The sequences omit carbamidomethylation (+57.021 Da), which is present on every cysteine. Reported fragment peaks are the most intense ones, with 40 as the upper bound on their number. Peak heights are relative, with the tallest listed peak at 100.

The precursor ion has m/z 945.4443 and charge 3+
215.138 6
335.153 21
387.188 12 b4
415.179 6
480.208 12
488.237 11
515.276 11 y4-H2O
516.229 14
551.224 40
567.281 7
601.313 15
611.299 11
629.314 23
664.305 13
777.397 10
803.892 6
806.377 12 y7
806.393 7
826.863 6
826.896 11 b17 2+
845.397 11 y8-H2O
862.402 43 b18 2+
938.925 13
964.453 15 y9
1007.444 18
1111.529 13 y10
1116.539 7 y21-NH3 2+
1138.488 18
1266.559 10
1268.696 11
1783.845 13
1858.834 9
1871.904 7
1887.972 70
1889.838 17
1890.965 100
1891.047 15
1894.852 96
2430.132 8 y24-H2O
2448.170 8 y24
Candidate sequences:
* GETVGAALTSHEDLDGVAFTGGTDTAWR, 60%
* other, 40%

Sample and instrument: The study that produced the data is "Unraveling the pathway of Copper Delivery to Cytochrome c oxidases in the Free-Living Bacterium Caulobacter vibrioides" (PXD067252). This sample is of Caulobacter vibrioides NA1000 origin. The sample: strain: NA1000; material: whole cells. For digestion, trypsin was used. Mass spectrometer: timsTOF Pro.